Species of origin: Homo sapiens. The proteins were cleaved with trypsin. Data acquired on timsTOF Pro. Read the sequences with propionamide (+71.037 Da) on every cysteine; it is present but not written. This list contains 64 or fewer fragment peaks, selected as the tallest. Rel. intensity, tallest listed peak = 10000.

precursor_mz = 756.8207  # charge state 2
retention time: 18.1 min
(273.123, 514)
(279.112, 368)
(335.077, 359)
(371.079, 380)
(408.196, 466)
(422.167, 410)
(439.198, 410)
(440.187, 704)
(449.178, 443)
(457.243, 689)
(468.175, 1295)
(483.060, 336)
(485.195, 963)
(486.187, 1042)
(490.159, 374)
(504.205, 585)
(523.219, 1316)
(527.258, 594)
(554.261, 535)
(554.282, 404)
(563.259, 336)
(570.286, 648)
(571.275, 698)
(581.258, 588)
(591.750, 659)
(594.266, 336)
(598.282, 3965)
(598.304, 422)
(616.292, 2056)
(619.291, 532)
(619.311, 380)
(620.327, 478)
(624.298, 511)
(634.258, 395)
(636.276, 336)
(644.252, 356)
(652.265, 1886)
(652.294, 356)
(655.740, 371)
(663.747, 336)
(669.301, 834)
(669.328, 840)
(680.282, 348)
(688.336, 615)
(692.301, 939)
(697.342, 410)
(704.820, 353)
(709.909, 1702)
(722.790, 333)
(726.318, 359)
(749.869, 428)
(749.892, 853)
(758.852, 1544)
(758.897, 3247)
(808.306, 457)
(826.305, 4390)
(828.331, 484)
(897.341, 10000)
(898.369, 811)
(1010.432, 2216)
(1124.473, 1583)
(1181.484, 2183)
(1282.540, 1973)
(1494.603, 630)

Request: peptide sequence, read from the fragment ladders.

Precursor m/z 756.8207 at 2+ works out to 1511.627 Da neutral mass.

y ladder (C-terminus first), start = water + proton (19.018):
y 408.196: +389.178 = a gap (residues unknown)
y 523.219: +115.023 = D
y 652.265: +129.046 = E
y 826.305: +174.040 = C(+71.04)
y 897.341: +71.036 = A
y 1010.432: +113.091 = L/I
y 1124.473: +114.041 = N
y 1181.484: +57.011 = G
y 1282.540: +101.056 = T
Step from the last y ion to MH+: 230.09 = a gap that fits E + T, or M + V (order open)

The steps fix <230.09>TGNLACED<389.178>, where a mass stands for residues that they leave open. L stands for leucine or isoleucine, which have the same mass.

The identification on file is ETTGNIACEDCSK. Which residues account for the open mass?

- ET: calculated 230.090, observed 230.09
- C[Propionamide]SK: calculated 389.173, observed 389.178
Whole peptide: calculated 1511.623 Da, measured 1511.627.

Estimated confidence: 0.99
Explained peaks: y7 (897.341) | y6 (826.305) | b6-H2O (598.282) | y8 (1010.432) | y10 (1181.484) | b6 (616.292) | y11 (1282.540) | y5 (652.265) | y9 (1124.473) | y4 (523.219) | b5-NH3 (486.187) | b5-H2O (485.195) | y12^2+ (692.301) | b7-H2O (669.328) | y3 (408.196) | y6-H2O (808.306) | y7^2+ (449.178) | y5-H2O (634.258) | int(ACED) (490.159)